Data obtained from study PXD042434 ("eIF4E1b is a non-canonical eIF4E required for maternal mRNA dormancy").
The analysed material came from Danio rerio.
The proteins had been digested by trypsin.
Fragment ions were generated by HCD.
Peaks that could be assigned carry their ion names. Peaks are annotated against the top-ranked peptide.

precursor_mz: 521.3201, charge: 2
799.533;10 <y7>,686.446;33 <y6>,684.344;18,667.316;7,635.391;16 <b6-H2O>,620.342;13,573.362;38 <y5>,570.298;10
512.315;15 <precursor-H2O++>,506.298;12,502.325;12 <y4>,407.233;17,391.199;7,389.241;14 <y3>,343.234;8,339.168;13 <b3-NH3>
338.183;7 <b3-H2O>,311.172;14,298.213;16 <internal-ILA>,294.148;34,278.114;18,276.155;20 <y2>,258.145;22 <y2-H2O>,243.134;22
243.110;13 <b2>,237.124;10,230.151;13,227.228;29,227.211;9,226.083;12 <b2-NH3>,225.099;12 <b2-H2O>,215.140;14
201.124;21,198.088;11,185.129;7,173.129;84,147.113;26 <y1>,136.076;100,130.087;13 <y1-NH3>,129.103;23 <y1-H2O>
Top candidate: QNILALIEK, near certain, 99%
Chemical formula: C47H84N12O14
Calculated monoisotopic mass: 1040.6230 Da
Explained intensity: 40%
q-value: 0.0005
Observed mass: 1040.626 Da
Order not fixed by the main ion series: Q1-N2